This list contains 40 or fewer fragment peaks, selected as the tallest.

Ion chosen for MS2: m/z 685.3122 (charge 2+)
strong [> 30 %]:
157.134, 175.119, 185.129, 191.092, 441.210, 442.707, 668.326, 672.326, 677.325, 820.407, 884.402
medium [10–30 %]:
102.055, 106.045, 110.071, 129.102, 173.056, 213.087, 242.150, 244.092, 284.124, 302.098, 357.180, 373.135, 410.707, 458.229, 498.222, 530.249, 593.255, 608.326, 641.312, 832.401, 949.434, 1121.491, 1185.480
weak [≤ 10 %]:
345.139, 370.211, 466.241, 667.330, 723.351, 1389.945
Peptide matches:
#1 LAGDEPDAAHM(+15.99)AR	very high, 98%
Modified residues: oxidation on M11 | Mass error: +0.5 ppm | Explained intensity: 67% | Backbone bonds with an ion: 7 of 12 | Order taken from the database: L1-A2, P6-D7, H10-A12
Explained peaks: E immonium at 102.055, H immonium at 110.071, a2+ at 157.134, GD internal at 173.056, y1+ at 175.119, b2+ at 185.129, PD internal at 213.087, b3+ at 242.150, AGD internal at 244.092, PDA internal at 284.124, GDE internal at 302.098, b4+ at 357.180, AGDE internal at 373.135, y8-CH4SO++ at 410.707, y8++ at 442.707, y9-H2O++ at 498.222, y4+ at 530.249, y11++ at 593.255, y6-CH4SO+ at 608.326, y6+ at 672.326, y7-CH4SO+ at 723.351, y8-CH4SO+ at 820.407, y8+ at 884.402, y11+ at 1185.480

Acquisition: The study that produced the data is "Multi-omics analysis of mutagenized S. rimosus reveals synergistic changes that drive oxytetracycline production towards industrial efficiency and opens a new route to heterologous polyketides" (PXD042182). This sample is of Streptomyces rimosus subsp. rimosus origin. The sample: material: cells. For digestion, trypsin was used. MS/MS acquired on Q Exactive HF. Where isotope peaks gave a fragment's charge, it was converted to its singly charged m/z.